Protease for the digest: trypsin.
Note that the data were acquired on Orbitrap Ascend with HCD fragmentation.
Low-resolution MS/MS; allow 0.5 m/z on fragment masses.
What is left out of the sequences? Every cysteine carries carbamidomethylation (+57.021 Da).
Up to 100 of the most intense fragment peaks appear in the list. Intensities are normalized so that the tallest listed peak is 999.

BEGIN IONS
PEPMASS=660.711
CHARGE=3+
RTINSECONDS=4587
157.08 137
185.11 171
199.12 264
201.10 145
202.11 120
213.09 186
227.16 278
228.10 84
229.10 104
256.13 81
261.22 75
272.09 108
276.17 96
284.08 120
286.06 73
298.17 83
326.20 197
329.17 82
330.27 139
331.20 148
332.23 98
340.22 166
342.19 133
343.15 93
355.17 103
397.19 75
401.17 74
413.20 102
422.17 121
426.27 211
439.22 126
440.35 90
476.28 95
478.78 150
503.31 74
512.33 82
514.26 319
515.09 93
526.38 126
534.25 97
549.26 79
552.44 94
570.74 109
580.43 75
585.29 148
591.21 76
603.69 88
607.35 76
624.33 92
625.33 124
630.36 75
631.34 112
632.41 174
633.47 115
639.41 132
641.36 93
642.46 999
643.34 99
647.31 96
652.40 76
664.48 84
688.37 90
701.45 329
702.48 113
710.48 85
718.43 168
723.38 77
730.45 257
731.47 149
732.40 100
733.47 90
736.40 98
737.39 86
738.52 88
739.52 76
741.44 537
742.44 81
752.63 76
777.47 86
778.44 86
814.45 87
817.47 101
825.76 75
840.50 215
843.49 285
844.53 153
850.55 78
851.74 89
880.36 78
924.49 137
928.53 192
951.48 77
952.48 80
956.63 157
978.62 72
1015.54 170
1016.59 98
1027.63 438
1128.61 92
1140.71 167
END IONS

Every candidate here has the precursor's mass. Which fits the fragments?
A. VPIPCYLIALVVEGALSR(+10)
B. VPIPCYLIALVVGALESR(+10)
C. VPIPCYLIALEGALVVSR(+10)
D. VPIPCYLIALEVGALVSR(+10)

B, namely VPIPCYLIALVVGALESR(+10).

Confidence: confident
Assigned peaks: y1 185.11; y2 272.09; y3 401.17; y4 514.26; y4 isotope 515.09; b5-H2O 549.26; y5 585.29; y6-H2O 624.33; y6-NH3 625.33; y6 642.46; y6 isotope 643.34; y7-H2O 723.38; b6 730.45; b6 isotope 731.47; y7 741.44; y7 isotope 742.44; y8 840.50; b7 843.49; b7 isotope 844.53; a8 928.53; b8 956.63; b9 1027.63; b10 1140.71